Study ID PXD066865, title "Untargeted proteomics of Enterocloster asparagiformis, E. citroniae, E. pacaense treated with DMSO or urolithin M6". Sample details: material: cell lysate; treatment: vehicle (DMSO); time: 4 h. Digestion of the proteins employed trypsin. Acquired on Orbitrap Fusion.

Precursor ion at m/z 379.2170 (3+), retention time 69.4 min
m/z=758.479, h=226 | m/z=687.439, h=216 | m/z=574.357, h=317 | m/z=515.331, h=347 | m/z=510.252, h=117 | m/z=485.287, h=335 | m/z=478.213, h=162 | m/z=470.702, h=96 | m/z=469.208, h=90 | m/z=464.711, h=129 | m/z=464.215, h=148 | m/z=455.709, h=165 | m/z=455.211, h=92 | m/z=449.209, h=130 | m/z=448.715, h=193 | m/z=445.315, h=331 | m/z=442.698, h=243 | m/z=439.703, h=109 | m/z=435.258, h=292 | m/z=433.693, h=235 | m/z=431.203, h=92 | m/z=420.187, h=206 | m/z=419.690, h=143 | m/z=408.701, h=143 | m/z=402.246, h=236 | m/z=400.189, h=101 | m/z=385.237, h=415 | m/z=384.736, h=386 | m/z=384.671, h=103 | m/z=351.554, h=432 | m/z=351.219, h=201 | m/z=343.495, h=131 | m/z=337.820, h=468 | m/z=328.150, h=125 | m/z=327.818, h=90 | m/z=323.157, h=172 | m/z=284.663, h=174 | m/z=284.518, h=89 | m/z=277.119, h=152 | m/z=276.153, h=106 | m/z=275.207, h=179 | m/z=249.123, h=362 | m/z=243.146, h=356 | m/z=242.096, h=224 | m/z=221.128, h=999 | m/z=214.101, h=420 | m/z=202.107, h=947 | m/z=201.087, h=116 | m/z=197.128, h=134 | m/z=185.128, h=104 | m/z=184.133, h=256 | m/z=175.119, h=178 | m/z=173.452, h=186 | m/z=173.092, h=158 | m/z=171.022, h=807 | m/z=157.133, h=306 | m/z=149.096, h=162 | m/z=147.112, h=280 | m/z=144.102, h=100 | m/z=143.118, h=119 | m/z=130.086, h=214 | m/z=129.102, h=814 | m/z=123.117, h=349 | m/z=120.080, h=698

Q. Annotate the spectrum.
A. {"221.128": "a2", "129.102": "y1-18", "120.080": "immonium F", "249.123": "b2", "445.315": "y4", "574.357": "y5", "435.258": "y8-18^2", "147.112": "y1", "758.479": "y7", "687.439": "y6", "130.086": "y1-17", "275.207": "y2", "449.209": "b4"}

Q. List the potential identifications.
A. TFEALEGIKK
Probability: 99%
Competing matches: -

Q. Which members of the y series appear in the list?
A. y1, y2, y4, y5, y6 and y7.

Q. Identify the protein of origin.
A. 2-isopropylmalate synthase (leuA, C0CU78, [Clostridium] asparagiforme), residues 116 to 125 (shared; other genes: 1).

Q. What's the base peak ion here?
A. m/z 221.128 is identified as a2, representing the first 2 residues (TF), charge 1+, minus CO.